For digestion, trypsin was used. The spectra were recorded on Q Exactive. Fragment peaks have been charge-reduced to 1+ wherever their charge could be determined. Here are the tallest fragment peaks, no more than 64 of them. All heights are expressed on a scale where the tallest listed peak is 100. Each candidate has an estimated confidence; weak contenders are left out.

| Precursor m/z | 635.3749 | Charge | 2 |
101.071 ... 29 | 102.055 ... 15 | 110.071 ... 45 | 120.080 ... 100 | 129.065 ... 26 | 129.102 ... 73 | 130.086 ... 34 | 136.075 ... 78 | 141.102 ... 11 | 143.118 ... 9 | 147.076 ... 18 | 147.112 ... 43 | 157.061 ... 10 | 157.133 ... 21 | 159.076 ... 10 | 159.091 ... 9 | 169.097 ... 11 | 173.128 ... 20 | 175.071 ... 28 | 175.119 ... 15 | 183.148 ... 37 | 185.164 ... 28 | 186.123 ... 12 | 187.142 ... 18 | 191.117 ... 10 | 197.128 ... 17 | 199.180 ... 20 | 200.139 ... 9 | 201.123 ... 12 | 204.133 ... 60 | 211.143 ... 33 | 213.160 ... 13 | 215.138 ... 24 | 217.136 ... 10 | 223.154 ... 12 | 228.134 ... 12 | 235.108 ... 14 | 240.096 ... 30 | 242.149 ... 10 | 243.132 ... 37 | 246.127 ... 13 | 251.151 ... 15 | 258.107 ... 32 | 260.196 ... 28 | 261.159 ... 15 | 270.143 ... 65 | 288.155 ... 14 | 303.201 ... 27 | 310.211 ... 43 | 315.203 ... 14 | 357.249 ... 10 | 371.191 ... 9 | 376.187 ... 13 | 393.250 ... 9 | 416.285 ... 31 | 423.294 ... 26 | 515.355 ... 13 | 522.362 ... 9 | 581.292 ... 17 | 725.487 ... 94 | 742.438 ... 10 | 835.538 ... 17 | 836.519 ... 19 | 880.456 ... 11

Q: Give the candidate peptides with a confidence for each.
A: SSLEQPIVLVGK
Confidence in the match: 99%
Other contenders: none close

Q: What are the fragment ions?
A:
101.071 → Q immonium
102.055 → E immonium
129.102 → y1-H2O
130.086 → y1-NH3
147.076 → a2
147.112 → y1
157.061 → b2-H2O
175.071 → b2
186.123 → y2-H2O
204.133 → y2
270.143 → b3-H2O
288.155 → b3
303.201 → y3
310.211 → int. PIV
371.191 → int. LEQ
416.285 → y4
423.294 → int. PIVL
515.355 → y5
522.362 → int. PIVLV
725.487 → y7
836.519 → y8-NH3